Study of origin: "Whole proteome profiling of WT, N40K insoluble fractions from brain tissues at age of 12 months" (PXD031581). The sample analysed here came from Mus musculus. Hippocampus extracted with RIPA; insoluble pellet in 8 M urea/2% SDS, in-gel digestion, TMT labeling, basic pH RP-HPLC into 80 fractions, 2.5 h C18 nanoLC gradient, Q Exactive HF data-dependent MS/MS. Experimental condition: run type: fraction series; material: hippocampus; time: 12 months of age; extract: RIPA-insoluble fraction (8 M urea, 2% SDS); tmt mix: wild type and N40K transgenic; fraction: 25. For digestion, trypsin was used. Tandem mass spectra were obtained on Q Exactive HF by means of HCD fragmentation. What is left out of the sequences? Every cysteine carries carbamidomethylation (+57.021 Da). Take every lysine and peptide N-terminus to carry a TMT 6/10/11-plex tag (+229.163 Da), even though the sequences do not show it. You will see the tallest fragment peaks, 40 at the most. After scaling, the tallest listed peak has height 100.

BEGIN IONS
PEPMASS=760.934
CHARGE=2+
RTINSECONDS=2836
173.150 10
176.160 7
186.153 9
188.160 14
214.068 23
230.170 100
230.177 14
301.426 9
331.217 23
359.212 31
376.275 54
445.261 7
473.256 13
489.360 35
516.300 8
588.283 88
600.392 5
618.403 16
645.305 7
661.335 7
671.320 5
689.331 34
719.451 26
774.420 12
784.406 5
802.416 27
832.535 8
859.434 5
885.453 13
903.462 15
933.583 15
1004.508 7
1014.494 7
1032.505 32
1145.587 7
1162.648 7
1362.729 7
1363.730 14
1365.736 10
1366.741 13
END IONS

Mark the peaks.
230.170 [intact tag], 588.283 [b3], 376.275 [y1], 489.360 [y2], 689.331 [b4], 1032.505 [b7], 359.212 [b1], 802.416 [b5], 719.451 [y4], 331.217 [a1], 618.403 [y3], 933.583 [y6], 903.462 [b6], 885.453 [b6-H2O], 473.256 [b2], 774.420 [a5], 832.535 [y5], 516.300 [y7-NH3^2+], 1145.587 [b8], 1014.494 [b7-H2O], 661.335 [a4], 1004.508 [a7], 445.261 [a2], 1162.648 [y8], 600.392 [y3-H2O], 671.320 [b4-H2O], 784.406 [b5-H2O]

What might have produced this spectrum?
1) ENDTLTEIK 0.99

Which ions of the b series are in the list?
b1, b2, b3, b4, b5, b6, b7 and b8.

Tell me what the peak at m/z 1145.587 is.
The signal at m/z 1145.587 is annotated b8: the first 8 residues (ENDTLTEI), charge 1+.

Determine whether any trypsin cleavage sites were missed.
Zero missed sites.

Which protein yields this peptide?
Tropomodulin-2 (Tmod2, Q9JKK7), residues 280 to 288.